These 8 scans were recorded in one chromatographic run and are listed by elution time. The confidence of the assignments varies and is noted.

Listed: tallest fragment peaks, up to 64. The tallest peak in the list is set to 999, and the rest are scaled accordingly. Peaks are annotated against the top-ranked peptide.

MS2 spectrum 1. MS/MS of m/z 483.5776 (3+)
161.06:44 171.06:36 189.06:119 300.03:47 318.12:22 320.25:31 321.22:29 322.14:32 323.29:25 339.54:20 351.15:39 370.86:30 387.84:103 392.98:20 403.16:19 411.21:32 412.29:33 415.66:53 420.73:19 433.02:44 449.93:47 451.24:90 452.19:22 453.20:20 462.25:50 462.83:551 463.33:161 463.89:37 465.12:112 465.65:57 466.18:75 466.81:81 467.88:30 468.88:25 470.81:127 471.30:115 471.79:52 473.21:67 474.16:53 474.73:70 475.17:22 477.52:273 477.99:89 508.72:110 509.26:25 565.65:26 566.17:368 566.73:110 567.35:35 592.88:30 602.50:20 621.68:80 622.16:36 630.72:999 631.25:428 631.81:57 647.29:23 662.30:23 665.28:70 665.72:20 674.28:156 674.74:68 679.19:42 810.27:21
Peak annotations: no assignments
Plausible peptides: none found

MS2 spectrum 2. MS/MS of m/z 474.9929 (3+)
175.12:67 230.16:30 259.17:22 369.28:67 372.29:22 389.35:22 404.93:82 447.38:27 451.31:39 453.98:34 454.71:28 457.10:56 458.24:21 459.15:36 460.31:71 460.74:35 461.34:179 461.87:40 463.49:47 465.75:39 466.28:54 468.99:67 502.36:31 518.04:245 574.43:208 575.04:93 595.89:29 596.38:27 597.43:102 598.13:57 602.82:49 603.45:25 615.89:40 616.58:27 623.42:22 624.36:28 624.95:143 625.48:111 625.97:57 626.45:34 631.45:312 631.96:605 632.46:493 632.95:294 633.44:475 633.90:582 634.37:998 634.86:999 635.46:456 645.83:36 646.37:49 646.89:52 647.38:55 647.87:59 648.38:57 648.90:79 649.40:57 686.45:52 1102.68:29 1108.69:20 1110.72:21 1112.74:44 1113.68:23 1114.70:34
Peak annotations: 175.12 = y(1); 389.35 = y(3); 502.36 = y(4); 686.45 = y(6); 404.93 = b(2)^2; 461.34 = b(3)^2; 518.04 = b(4)^2; 574.43 = b(5)^2; 624.95 = b(6)^2; 259.17 = y(2)-NH3; 597.43 = y(5)-H2O
Plausible peptides:
#1 [TMTpro]-K[TMTpro]AIILTR, 0.90
Mods: a TMTpro tag on the N-terminus and a TMTpro tag on K1
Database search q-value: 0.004
Species: Homo sapiens

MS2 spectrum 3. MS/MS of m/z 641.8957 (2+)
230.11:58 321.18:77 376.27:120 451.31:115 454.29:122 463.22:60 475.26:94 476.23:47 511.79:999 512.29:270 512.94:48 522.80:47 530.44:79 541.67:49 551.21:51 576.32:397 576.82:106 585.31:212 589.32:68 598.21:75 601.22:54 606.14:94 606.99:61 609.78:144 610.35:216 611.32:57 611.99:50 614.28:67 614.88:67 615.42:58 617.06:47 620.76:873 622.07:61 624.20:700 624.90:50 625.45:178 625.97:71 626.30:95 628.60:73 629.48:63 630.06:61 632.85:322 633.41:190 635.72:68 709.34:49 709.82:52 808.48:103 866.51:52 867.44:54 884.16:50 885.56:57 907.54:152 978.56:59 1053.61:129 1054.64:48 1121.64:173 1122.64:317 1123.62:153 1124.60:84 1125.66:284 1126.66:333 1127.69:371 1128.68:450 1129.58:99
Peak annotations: no assignments
Plausible peptides: no peptide assigned

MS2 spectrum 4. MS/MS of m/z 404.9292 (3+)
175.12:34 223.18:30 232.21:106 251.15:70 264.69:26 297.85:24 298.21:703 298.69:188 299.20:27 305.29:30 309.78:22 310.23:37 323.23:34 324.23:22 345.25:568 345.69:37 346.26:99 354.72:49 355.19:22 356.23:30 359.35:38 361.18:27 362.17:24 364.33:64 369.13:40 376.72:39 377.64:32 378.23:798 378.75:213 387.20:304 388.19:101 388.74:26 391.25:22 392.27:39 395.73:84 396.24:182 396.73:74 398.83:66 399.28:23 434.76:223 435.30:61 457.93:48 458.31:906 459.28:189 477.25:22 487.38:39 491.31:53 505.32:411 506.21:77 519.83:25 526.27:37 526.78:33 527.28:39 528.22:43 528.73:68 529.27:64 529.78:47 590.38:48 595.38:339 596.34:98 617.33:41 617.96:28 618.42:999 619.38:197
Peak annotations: 175.12 = y(1); 232.21 = y(2); 345.25 = y(3); 458.31 = y(4); 595.38 = y(5); 298.21 = y(5)^2; 392.27 = b(1); 505.32 = b(2); 618.42 = b(3); 378.23 = b(4)^2; 434.76 = b(5)^2; 590.38 = a(3); 459.28 = y(4) iso1; 506.21 = b(2) iso1; 596.34 = y(5) iso1; 619.38 = b(3) iso1
Plausible peptides:
#1 [TMTpro]-SIIHLLGR, 0.65
#2 [TMTpro]-SIHILLGR, 0.10
The peaks leave doubt about the order of one residue pair.

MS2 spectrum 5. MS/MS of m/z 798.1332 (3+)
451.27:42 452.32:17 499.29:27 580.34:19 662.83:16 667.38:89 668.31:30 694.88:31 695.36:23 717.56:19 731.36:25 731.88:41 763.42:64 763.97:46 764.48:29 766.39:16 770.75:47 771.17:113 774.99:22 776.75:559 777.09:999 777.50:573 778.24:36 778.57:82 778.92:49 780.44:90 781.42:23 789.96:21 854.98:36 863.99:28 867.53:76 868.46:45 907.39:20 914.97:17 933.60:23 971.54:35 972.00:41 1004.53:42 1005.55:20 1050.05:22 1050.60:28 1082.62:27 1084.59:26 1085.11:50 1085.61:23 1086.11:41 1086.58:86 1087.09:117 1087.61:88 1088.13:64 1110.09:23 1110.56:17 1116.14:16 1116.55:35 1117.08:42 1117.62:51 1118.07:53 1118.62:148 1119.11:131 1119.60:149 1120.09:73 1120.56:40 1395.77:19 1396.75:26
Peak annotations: 451.27 = y(1); 580.34 = y(2); 667.38 = y(3); 780.44 = y(4); 867.53 = y(5); 1004.53 = y(6); 1395.77 = y(9); 694.88 = b(6)^2; 668.31 = y(3) iso1; 781.42 = y(4) iso1; 868.46 = y(5) iso1; 1005.55 = y(6) iso1
Plausible peptides:
#1 [TMTpro]-M[Oxidation]IK[TMTpro]PFFHSLSEK[TMTpro], 0.90
Mods: a TMTpro tag on the N-terminus, oxidation on M1, a TMTpro tag on K3 and a TMTpro tag on K12
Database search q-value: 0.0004
Species: Homo sapiens

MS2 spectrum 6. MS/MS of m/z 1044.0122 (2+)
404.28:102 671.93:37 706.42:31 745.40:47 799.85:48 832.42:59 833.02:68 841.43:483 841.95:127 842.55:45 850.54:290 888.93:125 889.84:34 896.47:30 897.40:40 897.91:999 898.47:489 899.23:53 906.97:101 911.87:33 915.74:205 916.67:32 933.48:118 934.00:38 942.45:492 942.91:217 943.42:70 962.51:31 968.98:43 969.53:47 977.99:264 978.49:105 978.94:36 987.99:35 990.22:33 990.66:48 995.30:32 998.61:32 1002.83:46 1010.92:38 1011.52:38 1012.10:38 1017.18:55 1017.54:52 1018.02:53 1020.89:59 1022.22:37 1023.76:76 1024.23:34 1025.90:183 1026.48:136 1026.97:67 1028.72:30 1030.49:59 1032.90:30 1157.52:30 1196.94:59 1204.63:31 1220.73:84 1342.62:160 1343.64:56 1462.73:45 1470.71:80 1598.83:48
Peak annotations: no assignments
Plausible peptides: not identified

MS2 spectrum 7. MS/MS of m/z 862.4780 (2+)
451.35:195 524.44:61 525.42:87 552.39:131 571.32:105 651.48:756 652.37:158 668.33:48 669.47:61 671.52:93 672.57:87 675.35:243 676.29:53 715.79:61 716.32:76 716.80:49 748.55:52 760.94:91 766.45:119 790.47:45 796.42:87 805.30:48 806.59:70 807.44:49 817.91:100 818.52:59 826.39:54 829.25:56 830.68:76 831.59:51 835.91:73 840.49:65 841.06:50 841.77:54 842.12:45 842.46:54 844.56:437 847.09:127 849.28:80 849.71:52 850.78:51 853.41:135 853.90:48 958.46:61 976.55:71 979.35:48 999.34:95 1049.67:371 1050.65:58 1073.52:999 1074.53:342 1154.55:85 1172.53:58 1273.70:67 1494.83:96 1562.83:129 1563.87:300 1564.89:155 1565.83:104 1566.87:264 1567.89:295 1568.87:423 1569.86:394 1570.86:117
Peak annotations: no assignments
Plausible peptides: unassigned

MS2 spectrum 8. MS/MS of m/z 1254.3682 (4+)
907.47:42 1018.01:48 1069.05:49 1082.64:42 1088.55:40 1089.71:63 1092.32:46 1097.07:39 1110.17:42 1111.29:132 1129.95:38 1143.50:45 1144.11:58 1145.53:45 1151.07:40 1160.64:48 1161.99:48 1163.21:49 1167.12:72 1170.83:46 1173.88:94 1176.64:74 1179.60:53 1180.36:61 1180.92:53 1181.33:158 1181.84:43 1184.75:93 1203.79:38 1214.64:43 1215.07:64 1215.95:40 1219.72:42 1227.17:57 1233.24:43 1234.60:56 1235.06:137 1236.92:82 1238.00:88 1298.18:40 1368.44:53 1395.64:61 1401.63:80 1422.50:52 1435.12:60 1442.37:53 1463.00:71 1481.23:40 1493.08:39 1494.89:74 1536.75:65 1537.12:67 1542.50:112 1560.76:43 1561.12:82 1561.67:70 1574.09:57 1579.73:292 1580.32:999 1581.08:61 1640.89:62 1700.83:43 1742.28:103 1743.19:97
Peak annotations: no assignments
Plausible peptides: unassigned

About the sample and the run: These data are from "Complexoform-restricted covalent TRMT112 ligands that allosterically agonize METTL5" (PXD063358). The analysed material came from Homo sapiens. Sample details: strain: Ramos; material: cells; extract: streptavidin enrichment of probe-labelled proteins (protein-directed ABPP); method: TMT multiplex, MS3, Orbitrap; multiplexed conditions: DMSO or competitors FWG-1A, FWG-1B, FWG-2A, FWG-2B (50 µM, 3 h) followed by alkyne probes FWG-3A, FWG-3B, FWG-4A, FWG-4B (10 µM, 1 h); fraction: 01. Digestion of the proteins employed trypsin. Fragmentation was carried out by CID. The fragment scans are low resolution (about ±0.5 m/z).